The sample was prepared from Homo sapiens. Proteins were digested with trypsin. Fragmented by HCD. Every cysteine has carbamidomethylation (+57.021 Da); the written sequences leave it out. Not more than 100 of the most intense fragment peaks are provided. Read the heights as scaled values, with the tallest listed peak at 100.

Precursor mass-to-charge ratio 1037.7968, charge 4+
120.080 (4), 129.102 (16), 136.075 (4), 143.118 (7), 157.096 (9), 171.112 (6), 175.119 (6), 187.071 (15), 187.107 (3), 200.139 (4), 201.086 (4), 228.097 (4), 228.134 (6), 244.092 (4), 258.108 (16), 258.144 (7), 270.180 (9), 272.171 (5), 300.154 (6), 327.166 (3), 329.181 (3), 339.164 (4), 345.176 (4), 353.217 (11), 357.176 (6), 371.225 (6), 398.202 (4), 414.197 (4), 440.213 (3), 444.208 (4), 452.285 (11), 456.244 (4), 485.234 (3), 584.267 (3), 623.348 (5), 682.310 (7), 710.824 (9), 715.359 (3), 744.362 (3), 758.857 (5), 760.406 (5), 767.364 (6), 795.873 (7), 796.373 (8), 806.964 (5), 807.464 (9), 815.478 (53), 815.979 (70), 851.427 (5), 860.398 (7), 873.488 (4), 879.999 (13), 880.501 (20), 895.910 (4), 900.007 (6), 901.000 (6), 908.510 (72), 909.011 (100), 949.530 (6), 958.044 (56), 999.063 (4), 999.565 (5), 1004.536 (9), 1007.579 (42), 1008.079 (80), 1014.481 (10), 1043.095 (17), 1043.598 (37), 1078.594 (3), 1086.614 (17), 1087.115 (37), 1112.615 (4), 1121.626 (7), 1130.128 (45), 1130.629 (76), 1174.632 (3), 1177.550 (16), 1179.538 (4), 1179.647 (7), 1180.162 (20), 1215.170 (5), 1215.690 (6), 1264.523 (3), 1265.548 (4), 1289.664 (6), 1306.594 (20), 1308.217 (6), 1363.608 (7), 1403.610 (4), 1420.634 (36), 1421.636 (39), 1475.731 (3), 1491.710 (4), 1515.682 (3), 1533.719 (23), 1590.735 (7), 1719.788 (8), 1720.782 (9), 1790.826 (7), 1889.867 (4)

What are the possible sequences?
(+43.01)-ILTVEDHYYEGGIGEAVSSAVVGEPGITVTHLAVNRVPR [99%]

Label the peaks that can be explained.
129.102 = a1, 136.075 = immonium Y, 143.118 = GI-CO internal, 157.096 = b1, 171.112 = GI internal, 175.119 = y1, 187.071 = EG internal, 187.107 = VS internal, 201.086 = EA internal, 228.134 = GGI internal, 244.092 = EGG internal, 258.108 = GEA internal, 258.144 = AVS internal, 270.180 = b2, 272.171 = y2, 300.154 = IGE internal, 345.176 = AVSS internal, 353.217 = b3-H2O, 357.176 = EGGI internal, 371.225 = b3, 452.285 = b4-H2O, 682.310 = b11++, 710.824 = b12++, 767.364 = b13++, 795.873 = b14++, 796.373 = b14++ iso1, 806.964 = y15-NH3++, 807.464 = y15-NH3++ iso1, 815.478 = y15++, 815.979 = y15++ iso1, 851.427 = b7, 860.398 = b15++, 879.999 = y16++, 880.501 = y16++ iso1, 895.910 = b16++, 900.007 = y17-NH3++, 908.510 = y17++, 909.011 = y17++ iso1, 949.530 = y18-NH3++, 958.044 = y18++, 999.063 = y19-NH3++, 999.565 = y19-NH3++ iso1, 1007.579 = y19++, 1008.079 = y19++ iso1, 1014.481 = b8, 1043.095 = y20++, 1043.598 = y20++ iso1, 1086.614 = y21++, 1087.115 = y21++ iso1, 1121.626 = y22-NH3++, 1130.128 = y22++, 1130.629 = y22++ iso1, 1177.550 = b9, 1215.170 = y24++, 1306.594 = b10, 1308.217 = y26++, 1363.608 = b11, 1420.634 = b12, 1421.636 = b12 iso1, 1533.719 = b13, 1590.735 = b14, 1719.788 = b15, 1720.782 = b15 iso1, 1790.826 = b16, 1889.867 = b17

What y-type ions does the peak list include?
y1, y2, y15, y16, y17, y18, y19, y20, y21, y22, y24 and y26.